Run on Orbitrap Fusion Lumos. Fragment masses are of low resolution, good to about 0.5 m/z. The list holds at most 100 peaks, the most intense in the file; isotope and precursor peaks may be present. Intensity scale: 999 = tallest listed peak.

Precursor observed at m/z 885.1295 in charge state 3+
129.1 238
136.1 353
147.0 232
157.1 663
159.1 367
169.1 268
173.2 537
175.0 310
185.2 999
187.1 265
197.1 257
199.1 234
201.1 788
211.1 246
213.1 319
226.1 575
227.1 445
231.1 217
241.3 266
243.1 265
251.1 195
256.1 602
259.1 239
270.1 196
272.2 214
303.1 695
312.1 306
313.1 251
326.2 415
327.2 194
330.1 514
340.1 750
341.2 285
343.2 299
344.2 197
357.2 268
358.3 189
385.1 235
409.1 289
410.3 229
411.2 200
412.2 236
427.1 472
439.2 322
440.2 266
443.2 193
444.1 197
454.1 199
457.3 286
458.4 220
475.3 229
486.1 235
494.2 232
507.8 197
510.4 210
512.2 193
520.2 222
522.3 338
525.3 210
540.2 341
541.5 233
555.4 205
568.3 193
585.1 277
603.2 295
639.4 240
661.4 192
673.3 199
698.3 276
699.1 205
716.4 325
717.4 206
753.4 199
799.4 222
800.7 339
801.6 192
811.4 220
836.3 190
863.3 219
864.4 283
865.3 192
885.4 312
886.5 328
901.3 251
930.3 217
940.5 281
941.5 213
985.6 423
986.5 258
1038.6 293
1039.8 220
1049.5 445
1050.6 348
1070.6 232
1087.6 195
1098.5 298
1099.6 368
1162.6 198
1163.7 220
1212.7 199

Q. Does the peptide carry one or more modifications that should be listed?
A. Yes. Present: oxidation on M17.

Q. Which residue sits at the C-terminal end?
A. R, arginine.

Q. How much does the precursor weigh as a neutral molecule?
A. 2652.367 Da, obtained as 3 × (m/z − 1.00728).

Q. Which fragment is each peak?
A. 175.0 is y1 +R, 303.1 is y2 +K, 475.3 is y4 +GD, 603.2 is y5 +Q, 716.4 is y6 +L, 863.3 is y7 +M[Oxidation], 1049.5 is y8 +W, 525.3 is y8^2, 1162.6 is y9 +I, 901.3 is y15^2, 1070.6 is y18^2 +PQN, 185.2 is b2 +AL, 256.1 is b3 +A, 385.1 is b4 +E, 940.5 is b9, 457.3 is y4-18, 357.2 is a4, 157.1 is y1-18 or a2, 159.1 is immonium W, 941.5 is b9 13C, 1050.6 is y8 13C

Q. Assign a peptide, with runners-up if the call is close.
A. {"ALAEEPQNSLPDIIIWM[Oxidation]LQGDKR": "99%"}

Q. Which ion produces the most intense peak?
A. You are looking at b2 at m/z 185.2, which corresponds to the first 2 residues (AL), charge 1+.

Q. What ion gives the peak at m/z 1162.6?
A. The identity of the m/z 1162.6 peak is y9: the last 9 residues (IWMLQGDKR), charge 1+.

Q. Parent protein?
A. Dysferlin (Dysf, Q9ESD7), residues 791 to 813.

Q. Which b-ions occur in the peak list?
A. b2, b3, b4 and b9.